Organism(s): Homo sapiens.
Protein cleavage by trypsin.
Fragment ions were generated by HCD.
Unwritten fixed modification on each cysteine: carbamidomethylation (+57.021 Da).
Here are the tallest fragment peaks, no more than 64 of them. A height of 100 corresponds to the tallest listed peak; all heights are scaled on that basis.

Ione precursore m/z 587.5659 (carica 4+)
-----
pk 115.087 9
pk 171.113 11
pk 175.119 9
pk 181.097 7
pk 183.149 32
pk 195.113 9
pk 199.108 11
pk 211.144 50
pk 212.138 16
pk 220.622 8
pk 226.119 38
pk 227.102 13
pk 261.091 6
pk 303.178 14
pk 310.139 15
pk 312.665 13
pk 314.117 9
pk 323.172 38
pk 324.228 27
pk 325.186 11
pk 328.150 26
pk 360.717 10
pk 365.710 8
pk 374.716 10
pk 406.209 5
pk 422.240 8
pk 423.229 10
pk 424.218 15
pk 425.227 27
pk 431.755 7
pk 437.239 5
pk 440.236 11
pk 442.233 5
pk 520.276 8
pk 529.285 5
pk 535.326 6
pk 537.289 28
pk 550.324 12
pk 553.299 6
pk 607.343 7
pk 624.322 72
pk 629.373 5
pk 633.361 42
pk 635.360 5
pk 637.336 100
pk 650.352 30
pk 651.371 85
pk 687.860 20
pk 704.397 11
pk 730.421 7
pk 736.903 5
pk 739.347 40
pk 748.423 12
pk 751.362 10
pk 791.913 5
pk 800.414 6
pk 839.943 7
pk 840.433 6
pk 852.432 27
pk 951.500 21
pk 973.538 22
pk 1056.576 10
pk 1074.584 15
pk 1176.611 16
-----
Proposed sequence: IPIPETPPQTPPQVLDSPHQR
Estimated confidence: 95%
Chemical formula: C105H167N29O32
Share of listed intensity explained: 87%
Precursor neutral mass: 2346.234 Da
Peak annotations: y1 at 175.119, y2 at 303.178, y3 at 440.236, y3++ at 220.622, y4 at 537.289, y5 at 624.322, y5++ at 312.665, y6 at 739.347, y7 at 852.432, y8 at 951.500, y10 at 1176.611, y11++ at 637.336, y11+++ at 425.227, y12++ at 687.860, y14++ at 800.414, b2 at 211.144, b3 at 324.228, b5 at 550.324, b6 at 651.371, b7 at 748.423, b9 at 973.538, b10 at 1074.584, y15-H2O++ at 839.943, y15-NH3++ at 840.433, b6-H2O at 633.361, b7-H2O at 730.421, b10-H2O at 1056.576, a2 at 183.149, int TP-CO at 171.113, int TP-H2O at 181.097, int PP at 195.113, int TP at 199.108, int PQ at 226.119, int PE at 227.102, int PET-H2O at 310.139, int PPQ at 323.172, int PQV at 325.186, int PET at 328.150, int PPQV at 422.240, int TPPQ at 424.218, int PIPE at 437.239, int PPQVL at 535.326, int PQVLD at 553.299, int PPQVLD at 650.352